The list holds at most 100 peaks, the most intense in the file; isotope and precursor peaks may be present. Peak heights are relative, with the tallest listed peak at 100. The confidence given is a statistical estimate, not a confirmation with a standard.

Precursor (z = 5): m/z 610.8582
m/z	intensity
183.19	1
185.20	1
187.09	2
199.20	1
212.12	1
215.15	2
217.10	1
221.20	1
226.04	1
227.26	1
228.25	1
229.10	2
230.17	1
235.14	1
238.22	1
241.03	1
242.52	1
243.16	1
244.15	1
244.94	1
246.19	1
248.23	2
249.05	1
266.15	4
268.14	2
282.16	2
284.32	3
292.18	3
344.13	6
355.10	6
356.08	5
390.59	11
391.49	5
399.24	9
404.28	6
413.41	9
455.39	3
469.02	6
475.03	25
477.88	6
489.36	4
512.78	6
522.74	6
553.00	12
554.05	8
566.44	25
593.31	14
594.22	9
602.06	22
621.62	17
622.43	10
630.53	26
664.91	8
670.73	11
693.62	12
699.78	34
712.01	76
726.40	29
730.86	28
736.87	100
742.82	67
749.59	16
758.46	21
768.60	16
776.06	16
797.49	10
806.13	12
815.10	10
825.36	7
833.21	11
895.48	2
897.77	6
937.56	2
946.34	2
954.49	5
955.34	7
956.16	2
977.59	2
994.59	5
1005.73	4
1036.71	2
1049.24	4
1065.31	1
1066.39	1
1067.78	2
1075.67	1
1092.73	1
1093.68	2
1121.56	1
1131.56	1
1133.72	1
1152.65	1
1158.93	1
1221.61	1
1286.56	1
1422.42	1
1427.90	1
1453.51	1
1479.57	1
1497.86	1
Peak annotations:
- y2, 292.18
- b7 2+, 413.41
- b8 2+, 477.88
- y8 2+, 522.74
- y9 2+, 566.44
- y10 2+, 630.53
- y16 3+, 670.73
- b12 2+, 693.62
- y17 3+, 699.78
- y11 2+, 712.01
- b6, 726.40
- y18-H2O 3+, 736.87
- y18 3+, 742.82
- b13 2+, 758.46
- y12 2+, 768.60
- y19 3+, 776.06
- a7, 797.49
- b14-H2O 2+, 806.13
- b14 2+, 815.10
- b7, 825.36
- y13 2+, 833.21
- y14 2+, 897.77
- b8, 954.49
- y15 2+, 955.34
- y16 2+, 1005.73
- y17 2+, 1049.24
What it could be:
1) DTHENEVESTDEEIYQSEDNHQEHK[+8.0142] (confident)
Calculated monoisotopic mass: 3049.2537 Da
Precursor mass error: +0.3 ppm
Species: Staphylococcus aureus

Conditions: The specimen is from Staphylococcus aureus subsp. aureus str. Newman. Experimental condition: strain: Newman; material: cells; medium: chemically defined medium without methionine; treatment: methionine addition after methionine deprivation; dose: 10 mM methionine. The peptides come from proteins digested with trypsin. Fragment tolerance: 0.5 m/z.